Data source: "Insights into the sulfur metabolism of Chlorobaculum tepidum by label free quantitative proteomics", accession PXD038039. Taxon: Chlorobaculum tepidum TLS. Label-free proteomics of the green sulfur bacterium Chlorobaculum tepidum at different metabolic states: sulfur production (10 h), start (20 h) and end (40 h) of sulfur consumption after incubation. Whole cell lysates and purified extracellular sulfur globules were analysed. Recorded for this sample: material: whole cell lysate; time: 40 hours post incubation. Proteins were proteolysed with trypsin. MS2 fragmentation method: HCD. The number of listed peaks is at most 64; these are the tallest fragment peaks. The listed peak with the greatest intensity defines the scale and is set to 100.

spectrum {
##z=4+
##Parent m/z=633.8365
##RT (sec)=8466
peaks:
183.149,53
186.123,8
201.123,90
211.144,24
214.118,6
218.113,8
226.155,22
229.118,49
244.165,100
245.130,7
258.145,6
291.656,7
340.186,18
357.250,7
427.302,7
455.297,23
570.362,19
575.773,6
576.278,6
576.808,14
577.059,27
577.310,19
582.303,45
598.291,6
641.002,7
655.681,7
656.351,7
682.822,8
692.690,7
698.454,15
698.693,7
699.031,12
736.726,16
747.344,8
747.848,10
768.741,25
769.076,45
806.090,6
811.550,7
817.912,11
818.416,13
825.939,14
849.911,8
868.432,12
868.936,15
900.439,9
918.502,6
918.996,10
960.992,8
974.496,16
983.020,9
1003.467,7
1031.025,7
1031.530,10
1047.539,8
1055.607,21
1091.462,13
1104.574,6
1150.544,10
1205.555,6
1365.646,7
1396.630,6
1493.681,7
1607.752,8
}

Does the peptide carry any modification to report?
The answer is no.

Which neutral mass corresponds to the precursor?
Taking the proton mass 1.00728 off the m/z and then multiplying by 4 gives 2531.317 Da.

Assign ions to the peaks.
244.165 → y2
357.250 → y3
570.362 → y6
698.454 → y7
1055.607 → y10
825.939 → y15(2+)
918.502 → y17(2+)
983.020 → y18(2+)
655.681 → y18(3+)
1047.539 → y19(2+)
698.693 → y19(3+)
768.741 → y21(3+)
576.808 → y21(4+)
229.118 → b2
226.155 → y2-H2O
974.496 → y18-NH3(2+)
201.123 → a2
214.118 → int(GGV)
340.186 → int(EPL)
577.059 → y21(4+) iso1
577.310 → y21(4+) iso2
699.031 → y19(3+) iso1
769.076 → y21(3+) iso1
918.996 → y17(2+) iso1

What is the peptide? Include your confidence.
VEPLEEGKGYEFVDEIKGGVIPK
Confidence: 99%